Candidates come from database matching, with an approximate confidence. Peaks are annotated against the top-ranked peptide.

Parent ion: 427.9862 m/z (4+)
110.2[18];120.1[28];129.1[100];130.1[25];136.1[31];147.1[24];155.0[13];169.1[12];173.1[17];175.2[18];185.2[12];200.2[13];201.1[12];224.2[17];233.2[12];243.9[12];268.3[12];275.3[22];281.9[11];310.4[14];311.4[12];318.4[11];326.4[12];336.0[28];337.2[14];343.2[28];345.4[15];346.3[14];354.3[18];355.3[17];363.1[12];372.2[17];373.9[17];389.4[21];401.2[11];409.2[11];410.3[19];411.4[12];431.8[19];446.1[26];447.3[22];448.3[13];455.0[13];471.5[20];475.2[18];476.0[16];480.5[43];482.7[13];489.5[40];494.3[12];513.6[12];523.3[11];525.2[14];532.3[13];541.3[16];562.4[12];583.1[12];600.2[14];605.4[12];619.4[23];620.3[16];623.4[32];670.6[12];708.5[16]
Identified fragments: 275.3: y2; 346.3: y3; 562.4: y5; 619.4: y6; 410.3: y8++; 243.9: b4++; 623.4: b5; 389.4: b7++; 489.5: b9++; 129.1: y1-H2O; 605.4: b5-H2O; 110.2: Imm-H
Top hit: (fo)-IKSEHPGLSIGDTAKK - fair or IKS(fo)EHPGLSIGDTAKK - speculative
The site of the modification is ambiguous.

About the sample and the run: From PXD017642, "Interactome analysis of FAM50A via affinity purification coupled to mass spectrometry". Source species: Homo sapiens. The sample: strain: HEK-293T/17; material: cells, whole-cell extract; extract: streptavidin affinity purification, on-bead tryptic digest. Protease: trypsin. Fragmentation was carried out by HCD, with Orbitrap Fusion as the instrument. The fragment scans are low resolution (about ±0.5 m/z).